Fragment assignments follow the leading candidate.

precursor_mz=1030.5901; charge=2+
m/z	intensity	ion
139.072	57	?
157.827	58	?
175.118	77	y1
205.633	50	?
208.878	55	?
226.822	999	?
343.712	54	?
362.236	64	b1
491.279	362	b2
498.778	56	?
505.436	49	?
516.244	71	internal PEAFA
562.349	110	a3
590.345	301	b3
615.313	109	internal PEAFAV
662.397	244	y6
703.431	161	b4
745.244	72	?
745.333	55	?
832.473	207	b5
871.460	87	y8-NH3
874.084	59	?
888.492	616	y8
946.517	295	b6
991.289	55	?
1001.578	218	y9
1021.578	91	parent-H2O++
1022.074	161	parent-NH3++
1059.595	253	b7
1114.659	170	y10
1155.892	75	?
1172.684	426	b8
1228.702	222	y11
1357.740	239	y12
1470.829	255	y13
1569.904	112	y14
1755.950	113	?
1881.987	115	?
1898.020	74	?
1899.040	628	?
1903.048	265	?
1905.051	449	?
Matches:
- (+304.21)-GEVLENLIPEAFAVVR, almost certain, 99%
Modified residues: a TMTpro tag on the N-terminus
Chemical formula: C88[13C]7H155N21[15N]2O27
Error: +0.9 ppm
Intensity explained: 59%
Cleavages seen: 10 of 15
Observed mass: 2059.166 Da
Stretches of unproven order: P9-E10, A11-V15

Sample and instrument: Digest: trypsin. Instrument used: Orbitrap Fusion Lumos.